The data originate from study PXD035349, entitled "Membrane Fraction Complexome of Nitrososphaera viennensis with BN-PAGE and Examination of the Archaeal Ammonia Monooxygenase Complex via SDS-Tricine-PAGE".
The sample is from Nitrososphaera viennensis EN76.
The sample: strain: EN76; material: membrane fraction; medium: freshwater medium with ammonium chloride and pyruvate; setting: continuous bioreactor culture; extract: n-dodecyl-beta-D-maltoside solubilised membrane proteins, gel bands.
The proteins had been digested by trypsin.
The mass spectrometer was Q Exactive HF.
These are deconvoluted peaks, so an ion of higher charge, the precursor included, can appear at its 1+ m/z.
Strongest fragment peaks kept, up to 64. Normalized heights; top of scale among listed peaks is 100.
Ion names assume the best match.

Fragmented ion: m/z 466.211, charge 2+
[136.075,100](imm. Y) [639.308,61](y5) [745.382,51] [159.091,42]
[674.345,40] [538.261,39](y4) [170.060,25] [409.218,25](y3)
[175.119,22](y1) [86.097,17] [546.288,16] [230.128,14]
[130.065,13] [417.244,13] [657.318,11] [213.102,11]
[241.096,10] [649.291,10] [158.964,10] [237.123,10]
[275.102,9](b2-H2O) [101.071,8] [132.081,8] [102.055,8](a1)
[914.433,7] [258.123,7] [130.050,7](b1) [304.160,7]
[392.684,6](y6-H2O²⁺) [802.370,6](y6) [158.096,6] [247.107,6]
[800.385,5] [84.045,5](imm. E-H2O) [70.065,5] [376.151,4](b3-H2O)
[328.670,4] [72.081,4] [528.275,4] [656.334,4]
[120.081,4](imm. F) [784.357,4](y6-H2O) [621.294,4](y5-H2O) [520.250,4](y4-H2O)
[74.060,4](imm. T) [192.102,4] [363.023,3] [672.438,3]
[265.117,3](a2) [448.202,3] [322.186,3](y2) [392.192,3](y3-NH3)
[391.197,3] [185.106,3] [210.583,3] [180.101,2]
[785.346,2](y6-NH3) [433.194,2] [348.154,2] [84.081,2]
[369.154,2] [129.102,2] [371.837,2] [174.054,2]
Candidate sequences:
#1 [Acetyl]-SYTESFR (prob. 0.99)
Modified residues: acetylation on the N-terminus
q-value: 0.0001
Protein: NADH-quinone oxidoreductase subunit H (nuoH, A0A060HJG6)
Location: 2-8
Protein's organism: Nitrososphaera viennensis
Observed mass: 930.407 Da